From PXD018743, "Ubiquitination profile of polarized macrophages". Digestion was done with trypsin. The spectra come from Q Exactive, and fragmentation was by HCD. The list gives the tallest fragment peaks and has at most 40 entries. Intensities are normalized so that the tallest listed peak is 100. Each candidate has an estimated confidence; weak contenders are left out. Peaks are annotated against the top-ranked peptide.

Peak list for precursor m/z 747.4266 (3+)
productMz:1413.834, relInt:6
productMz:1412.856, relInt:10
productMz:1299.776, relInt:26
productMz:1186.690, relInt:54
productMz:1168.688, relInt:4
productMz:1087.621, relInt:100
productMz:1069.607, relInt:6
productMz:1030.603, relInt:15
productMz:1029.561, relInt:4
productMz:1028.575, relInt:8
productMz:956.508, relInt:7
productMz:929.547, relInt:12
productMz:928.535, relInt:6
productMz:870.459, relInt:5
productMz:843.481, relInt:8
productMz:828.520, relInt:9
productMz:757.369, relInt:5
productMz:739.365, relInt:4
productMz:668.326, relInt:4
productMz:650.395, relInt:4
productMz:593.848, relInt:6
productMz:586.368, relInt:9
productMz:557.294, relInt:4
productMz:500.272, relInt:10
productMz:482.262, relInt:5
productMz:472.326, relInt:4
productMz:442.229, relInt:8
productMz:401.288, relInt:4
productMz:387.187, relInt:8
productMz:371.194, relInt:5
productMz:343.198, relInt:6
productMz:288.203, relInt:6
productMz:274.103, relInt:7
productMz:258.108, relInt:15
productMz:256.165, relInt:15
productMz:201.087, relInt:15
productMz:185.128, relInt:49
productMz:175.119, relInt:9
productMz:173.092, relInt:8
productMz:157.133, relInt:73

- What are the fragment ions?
  y1 +R (175.12), y2 +L (288.20), y3 +L (401.29), y4 +A (472.33), y5 +N (586.37), y7 +TK[+114.0429] (929.55), y8 +T (1030.60), y9 +G (1087.62), y10 +V (1186.69), y10 2+ (593.85), y11 +L (1299.78), y11 2+ (650.40), y12 +L (1412.86), y15 2+ +GSE (843.48), y17 2+ +GL (928.54), y19 2+ +AE (1028.58), b2 +AI (185.13), b3 +A (256.17), b5 +EG (442.23), y9-H2O (1069.61), y10-H2O (1168.69), a2 (157.13), int. AE-CO (173.09), int. AE (201.09), int. AEG (258.11), int. GSE (274.10), int. IAEG (371.19), int. LGSE (387.19)

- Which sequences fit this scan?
  AIAEGLGSELLVGTTK[+114.0429]NALLR
Reliability: 0.99